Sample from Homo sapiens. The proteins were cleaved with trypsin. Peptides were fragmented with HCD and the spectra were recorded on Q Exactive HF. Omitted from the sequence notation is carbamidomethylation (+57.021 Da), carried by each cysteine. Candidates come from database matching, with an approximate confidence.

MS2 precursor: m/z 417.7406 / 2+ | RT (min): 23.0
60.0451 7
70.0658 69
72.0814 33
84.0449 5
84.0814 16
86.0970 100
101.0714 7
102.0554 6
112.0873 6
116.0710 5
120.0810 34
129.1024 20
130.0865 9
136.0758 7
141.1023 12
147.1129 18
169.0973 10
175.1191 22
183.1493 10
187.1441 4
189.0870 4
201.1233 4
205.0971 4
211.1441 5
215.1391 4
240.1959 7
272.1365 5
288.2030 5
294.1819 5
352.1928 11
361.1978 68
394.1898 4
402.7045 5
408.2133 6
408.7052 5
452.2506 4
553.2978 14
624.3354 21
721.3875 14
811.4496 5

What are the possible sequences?
LPATGTFK (0.99)

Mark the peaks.
70.0658 -> immonium P, 84.0814 -> immonium K-17, 86.0970 -> immonium L/I, 120.0810 -> immonium F, 129.1024 -> y1-18, 130.0865 -> y1-17, 141.1023 -> internal PA-28, 147.1129 -> y1, 169.0973 -> internal PA, 183.1493 -> a2, 211.1441 -> b2, 294.1819 -> y2, 352.1928 -> y7-18^2, 361.1978 -> y7^2, 452.2506 -> y4, 553.2978 -> y5, 624.3354 -> y6, 721.3875 -> y7

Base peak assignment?
The peak at m/z 86.0970 belongs to immonium L/I, i.e. the immonium ion of leucine or isoleucine.

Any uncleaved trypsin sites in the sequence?
No.